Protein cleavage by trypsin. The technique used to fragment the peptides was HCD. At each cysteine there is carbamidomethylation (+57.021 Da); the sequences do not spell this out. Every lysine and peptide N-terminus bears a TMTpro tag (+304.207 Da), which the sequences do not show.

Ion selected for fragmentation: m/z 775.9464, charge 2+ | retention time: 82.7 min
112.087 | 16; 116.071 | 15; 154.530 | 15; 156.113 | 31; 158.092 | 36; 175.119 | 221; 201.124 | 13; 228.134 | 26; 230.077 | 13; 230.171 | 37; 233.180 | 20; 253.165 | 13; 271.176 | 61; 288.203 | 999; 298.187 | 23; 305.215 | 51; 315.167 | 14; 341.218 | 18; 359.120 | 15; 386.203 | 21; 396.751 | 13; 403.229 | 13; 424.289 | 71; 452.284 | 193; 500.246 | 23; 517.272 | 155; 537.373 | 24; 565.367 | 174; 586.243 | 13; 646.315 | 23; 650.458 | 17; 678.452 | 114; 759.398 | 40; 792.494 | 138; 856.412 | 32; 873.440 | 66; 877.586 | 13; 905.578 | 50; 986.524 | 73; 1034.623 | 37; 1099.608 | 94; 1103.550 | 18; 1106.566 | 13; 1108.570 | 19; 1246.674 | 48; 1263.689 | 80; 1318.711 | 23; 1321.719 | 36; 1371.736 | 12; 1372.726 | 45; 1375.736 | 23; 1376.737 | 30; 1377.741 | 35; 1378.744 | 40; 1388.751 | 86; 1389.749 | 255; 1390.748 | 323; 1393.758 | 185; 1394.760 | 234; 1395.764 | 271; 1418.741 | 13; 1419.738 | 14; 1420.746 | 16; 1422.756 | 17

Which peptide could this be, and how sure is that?
FLINLEGGDIR
Estimated probability: 0.99

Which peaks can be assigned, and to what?
112.087 Imm-R-NH3; 158.092 y1-NH3; 175.119 y1; 228.134 int IN; 230.077 int GGD; 271.176 y2-NH3; 288.203 y2; 305.215 intact tag; 341.218 int LIN; 359.120 int EGGD; 386.203 y3-NH3; 403.229 y3; 424.289 a1; 452.284 b1; 500.246 y5-NH3; 517.272 y5; 537.373 a2; 565.367 b2; 646.315 y6; 650.458 a3; 678.452 b3; 759.398 y7; 792.494 b4; 856.412 y8-NH3; 873.440 y8; 877.586 a5; 905.578 b5; 986.524 y9; 1034.623 b6; 1099.608 y10; 1246.674 b9-NH3; 1263.689 b9

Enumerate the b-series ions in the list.
b1, b2, b3, b4, b5, b6 and b9.